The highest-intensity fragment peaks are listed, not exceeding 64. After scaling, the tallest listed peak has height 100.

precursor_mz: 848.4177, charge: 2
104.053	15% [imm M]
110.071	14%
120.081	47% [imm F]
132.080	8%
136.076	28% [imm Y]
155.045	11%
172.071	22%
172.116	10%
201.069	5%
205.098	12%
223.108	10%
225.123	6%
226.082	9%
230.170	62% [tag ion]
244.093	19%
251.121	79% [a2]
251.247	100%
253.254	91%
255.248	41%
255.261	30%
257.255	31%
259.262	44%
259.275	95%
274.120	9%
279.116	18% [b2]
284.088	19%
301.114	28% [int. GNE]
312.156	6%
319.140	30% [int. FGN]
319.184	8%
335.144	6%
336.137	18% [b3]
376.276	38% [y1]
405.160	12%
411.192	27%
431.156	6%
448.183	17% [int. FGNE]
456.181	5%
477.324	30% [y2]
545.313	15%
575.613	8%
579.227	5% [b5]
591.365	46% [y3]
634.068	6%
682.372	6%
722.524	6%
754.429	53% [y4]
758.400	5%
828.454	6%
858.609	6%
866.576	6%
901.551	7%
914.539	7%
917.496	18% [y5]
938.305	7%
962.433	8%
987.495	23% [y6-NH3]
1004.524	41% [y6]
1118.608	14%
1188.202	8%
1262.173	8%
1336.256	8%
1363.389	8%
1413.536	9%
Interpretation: MFGNEISYYNTK[TMT6plex] (confidence 99%)
Formula: C74[13C]4H115N16[15N]O23S; Theoretical neutral mass: 1694.8177 Da; Precursor mass error: +1.9 ppm; Intensity explained: 43%; Backbone bonds with an ion: 9 of 11; Precursor neutral mass: 1694.821 Da

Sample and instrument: The sample under study is from Mytilus galloprovincialis. The protease here was trypsin. These spectra were measured on LTQ Orbitrap Elite.